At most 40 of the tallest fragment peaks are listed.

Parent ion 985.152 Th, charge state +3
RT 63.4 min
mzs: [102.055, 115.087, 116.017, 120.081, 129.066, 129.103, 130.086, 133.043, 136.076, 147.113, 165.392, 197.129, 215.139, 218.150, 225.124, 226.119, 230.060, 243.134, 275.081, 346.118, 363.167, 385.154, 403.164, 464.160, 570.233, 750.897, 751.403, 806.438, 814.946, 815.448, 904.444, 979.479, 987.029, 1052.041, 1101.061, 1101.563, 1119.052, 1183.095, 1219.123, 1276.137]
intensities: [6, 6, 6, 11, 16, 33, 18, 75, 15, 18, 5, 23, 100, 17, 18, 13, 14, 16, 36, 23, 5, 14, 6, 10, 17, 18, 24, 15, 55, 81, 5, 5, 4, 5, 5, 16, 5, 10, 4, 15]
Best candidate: EIC(+57.02)NAYTELNDPVRQRQLFEEQAK picked at isotope +2, 60%; else EIC(+57.02)NAYTELN(+0.98)DPVRQRQLFEEQAK picked at isotope +1, 15%; else EIC(+57.02)NAYTELNDPVRQRQLFEEQ(+0.98)AK picked at isotope +1, 10%
From protein: Lysine--tRNA ligase (Kars1, Q99MN1)
Protein positions: 492-515
Organism: Mus musculus
Marked peaks (best match):
102.055 → a1
120.081 → F immonium
129.103 → y1-H2O
130.086 → y1-NH3
133.043 → C(cam) immonium
136.076 → Y immonium
147.113 → y1
197.129 → internal PV
215.139 → a2
218.150 → y2
225.124 → b2-H2O
243.134 → b2
275.081 → internal C(+57.02)N
346.118 → internal C(+57.02)NA
385.154 → b3-H2O
403.164 → b3
570.233 → b5-H2O
806.438 → y13-NH3²⁺
814.946 → y13²⁺
815.448 → y13²⁺ iso1

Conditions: Material from Mus musculus was analysed. The sample: fraction: SAX fraction pH 3. Protease: trypsin. Precursor fragmentation: HCD.